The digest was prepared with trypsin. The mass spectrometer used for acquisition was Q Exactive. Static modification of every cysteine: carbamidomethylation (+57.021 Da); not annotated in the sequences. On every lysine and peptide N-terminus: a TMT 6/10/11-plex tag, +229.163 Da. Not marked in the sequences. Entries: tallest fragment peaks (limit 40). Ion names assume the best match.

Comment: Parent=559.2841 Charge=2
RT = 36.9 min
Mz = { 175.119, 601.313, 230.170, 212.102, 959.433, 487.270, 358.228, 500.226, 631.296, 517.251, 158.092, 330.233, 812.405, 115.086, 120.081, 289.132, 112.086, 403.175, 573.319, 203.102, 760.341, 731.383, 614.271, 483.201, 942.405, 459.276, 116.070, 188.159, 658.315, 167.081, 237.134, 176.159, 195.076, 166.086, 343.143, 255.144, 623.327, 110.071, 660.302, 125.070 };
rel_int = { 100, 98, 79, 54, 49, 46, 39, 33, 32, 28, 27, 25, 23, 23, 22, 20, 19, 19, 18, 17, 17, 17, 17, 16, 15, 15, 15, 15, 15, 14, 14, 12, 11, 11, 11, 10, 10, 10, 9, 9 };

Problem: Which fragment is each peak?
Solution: 175.119 is y1; 601.313 is b3; 230.170 is tag ion; 212.102 is internal NP; 487.270 is b2; 358.228 is b1; 500.226 is y4-NH3; 631.296 is y5; 517.251 is y4; 158.092 is y1-NH3; 330.233 is a1; 812.405 is b5; 289.132 is y2-NH3; 112.086 is imm R-NH3; 403.175 is y3-NH3; 573.319 is a3; 760.341 is y6; 614.271 is y5-NH3; 459.276 is a2; 343.143 is internal PNM

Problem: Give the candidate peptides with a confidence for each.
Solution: QENPNMR
Assignment confidence: 99%

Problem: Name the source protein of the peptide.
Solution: Coiled-coil domain-containing protein 124 (CCDC124, Q96CT7), residues 186 to 192.

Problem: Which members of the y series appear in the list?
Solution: y1, y4, y5 and y6.